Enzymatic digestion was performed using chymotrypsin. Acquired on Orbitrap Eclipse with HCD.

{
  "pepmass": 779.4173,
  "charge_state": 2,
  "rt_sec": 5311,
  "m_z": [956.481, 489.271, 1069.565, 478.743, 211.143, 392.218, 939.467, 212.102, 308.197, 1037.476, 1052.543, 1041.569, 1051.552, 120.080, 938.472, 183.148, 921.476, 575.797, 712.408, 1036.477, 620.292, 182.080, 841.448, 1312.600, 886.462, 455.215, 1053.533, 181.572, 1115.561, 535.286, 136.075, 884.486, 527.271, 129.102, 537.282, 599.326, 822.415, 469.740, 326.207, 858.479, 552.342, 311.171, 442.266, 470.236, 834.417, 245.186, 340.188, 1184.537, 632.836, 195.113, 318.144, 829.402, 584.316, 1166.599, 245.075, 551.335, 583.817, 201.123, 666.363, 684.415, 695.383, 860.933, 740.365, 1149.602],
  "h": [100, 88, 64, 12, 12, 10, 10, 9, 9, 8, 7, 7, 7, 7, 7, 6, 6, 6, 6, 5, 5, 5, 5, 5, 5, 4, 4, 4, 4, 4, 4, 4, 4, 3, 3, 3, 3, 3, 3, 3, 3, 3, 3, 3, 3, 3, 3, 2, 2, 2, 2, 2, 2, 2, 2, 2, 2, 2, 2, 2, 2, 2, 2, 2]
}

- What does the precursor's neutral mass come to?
  Mass (neutral) 1556.820 Da, computed as (m/z − 1.00728) × 2.

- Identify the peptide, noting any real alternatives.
  QRISNIEDLPPLY (prob. 0.99)

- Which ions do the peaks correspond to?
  {"immonium Y": 136.075, "y1": 182.080, "internal LP-CO": 183.148, "internal PP": 195.113, "internal IS": 201.123, "internal LP": 211.143, "internal ED": 245.075, "internal LPP": 308.197, "y3": 392.218, "internal EDLP": 455.215, "b8-H2O^2": 469.740, "b8^2": 478.743, "y4": 489.271, "b9^2": 535.286, "b10^2": 583.817, "b10^2 isotope": 584.316, "b5": 599.326, "a6": 684.415, "b6-NH3": 695.383, "b6": 712.408, "b7": 841.448, "b8-H2O": 938.472, "b8": 956.481, "a9": 1041.569, "b9-H2O": 1051.552, "b9-NH3": 1052.543, "b9": 1069.565}

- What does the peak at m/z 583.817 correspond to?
  That peak, m/z 583.817, is b10^2: the first 10 residues (QRISNIEDLP), charge 2+.

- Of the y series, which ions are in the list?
  y1, y3 and y4.

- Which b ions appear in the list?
  b5, b6, b7, b8, b9 and b10.